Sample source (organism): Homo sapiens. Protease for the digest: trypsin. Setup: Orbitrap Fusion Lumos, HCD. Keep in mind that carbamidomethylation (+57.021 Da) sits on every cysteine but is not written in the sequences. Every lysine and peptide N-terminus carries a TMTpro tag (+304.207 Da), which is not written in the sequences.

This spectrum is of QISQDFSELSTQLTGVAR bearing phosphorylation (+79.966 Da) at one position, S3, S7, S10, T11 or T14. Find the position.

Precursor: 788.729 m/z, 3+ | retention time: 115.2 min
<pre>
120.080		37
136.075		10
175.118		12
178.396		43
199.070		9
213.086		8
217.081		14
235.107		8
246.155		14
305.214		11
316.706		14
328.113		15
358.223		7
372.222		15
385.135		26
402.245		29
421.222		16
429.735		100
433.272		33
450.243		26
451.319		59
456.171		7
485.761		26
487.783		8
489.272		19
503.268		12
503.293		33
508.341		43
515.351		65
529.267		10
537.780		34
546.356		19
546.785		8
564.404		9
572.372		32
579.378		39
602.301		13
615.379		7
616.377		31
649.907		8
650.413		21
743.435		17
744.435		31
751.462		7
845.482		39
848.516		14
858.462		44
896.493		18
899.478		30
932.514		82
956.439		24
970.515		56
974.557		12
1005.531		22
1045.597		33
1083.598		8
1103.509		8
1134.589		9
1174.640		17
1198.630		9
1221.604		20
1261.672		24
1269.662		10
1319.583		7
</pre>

S3 carries the modification: QIS[Phospho]QDFSELSTQLTGVAR. Agreement with b5 at 956.439, b6 at 1103.509 and y12 at 1261.672 is found for S3 but not for S7. Placement on S3 fits y9 at 932.514, b5 at 956.439 and y10 at 1045.597; placement on S10 does not. Ion evidence (y8 at 845.482, y9 at 932.514 and y10 at 1045.597) fits S3, not T11.

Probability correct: 99%
Interpreted peaks: 120.080 F immonium, 175.118 y1, 246.155 y2, 305.214 cleaved tag, 402.245 y4, 433.272 b1, 503.293 y5, 546.356 b2, 615.379 b3-H3PO4, 616.377 y6, 743.435 b4-H3PO4, 744.435 y7, 845.482 y8, 858.462 b5-H3PO4, 932.514 y9, 956.439 b5, 1005.531 b6-H3PO4, 1045.597 y10, 1103.509 b6, 1174.640 y11, 1221.604 b8-H3PO4, 1261.672 y12, 1319.583 b8